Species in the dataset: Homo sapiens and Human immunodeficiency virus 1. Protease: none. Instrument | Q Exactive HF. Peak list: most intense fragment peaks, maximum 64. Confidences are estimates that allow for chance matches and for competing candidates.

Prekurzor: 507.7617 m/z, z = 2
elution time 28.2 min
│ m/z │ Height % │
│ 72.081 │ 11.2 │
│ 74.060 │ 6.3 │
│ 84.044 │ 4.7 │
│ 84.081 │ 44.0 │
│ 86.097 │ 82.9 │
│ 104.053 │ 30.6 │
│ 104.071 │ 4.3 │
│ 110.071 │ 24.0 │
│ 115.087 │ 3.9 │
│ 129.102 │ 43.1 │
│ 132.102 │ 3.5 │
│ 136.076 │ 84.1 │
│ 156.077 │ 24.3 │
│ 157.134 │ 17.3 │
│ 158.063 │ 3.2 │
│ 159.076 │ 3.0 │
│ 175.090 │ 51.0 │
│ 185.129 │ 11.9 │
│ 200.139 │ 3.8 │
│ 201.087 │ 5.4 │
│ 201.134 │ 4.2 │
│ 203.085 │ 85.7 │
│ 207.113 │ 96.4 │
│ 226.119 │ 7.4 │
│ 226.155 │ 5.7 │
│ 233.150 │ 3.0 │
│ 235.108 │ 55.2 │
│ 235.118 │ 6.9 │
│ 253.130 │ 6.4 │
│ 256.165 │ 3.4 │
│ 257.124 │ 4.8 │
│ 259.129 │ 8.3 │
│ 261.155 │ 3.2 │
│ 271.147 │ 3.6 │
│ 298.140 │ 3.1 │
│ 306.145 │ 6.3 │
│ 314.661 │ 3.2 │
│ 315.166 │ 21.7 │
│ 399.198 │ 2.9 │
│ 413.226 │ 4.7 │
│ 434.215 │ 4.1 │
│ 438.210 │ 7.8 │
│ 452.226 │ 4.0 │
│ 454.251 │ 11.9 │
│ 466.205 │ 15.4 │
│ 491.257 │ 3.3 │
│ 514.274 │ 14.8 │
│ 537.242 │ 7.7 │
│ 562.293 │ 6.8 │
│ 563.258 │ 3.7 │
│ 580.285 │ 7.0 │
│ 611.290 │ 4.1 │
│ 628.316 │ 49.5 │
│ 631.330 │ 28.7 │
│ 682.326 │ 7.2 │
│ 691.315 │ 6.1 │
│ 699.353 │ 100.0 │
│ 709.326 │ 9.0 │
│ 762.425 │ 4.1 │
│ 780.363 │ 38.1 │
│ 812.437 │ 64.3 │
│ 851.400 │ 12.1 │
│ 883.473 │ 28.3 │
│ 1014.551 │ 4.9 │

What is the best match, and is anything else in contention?
MAIANTRTH
Assignment confidence: 99%

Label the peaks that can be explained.
y1+: 156.08
y2+: 257.12
y3+: 413.23
y4+: 514.27
y5+: 628.32
y5++: 314.66
y6+: 699.35
y7+: 812.44
y8+: 883.47
b2+: 203.09
y5-NH3+: 611.29
y5-NH3++: 306.15
y6-NH3+: 682.33
a2+: 175.09
int AI-CO: 157.13
int AI: 185.13
int AIA: 256.17
imm(T): 74.06
imm(L/I): 86.10
imm(M): 104.05
imm(H): 110.07

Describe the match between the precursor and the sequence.
+1.2 ppm, based on a calculated m/z of 507.7611.

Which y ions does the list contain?
y1, y2, y3, y4, y5, y6, y7 and y8.